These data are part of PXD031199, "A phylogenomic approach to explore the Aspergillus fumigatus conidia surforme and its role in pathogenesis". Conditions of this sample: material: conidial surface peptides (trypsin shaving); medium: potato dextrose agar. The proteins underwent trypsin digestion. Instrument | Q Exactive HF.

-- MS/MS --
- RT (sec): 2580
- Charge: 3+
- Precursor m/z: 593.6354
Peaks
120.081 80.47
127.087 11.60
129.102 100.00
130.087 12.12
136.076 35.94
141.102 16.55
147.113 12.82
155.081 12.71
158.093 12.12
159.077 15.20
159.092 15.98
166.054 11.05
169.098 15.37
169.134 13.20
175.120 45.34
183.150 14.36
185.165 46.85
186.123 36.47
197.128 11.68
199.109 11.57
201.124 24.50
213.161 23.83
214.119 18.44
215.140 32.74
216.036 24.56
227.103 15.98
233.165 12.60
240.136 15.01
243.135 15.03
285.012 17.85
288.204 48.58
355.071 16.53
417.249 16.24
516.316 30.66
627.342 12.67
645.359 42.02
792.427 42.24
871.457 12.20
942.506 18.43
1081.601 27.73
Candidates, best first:
* IEKNSETGQFEVEIR | almost certain, 99%
Mods: none
Formula: C76H123N21O28
Precursor mass error: -0.2 ppm
Matched intensity: 38%
Bond coverage: 7 of 14
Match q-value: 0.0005
Neutral mass: 1777.884 Da
Order not shown by the fragments: I1-E2, K3-Q9
What each peak is:
mz,ion
120.081,imm. F
158.093,y1-NH3
175.120,y1
215.140,a2
243.135,b2
288.204,y2
417.249,y3
516.316,y4
627.342,y5-H2O
645.359,y5
792.427,y6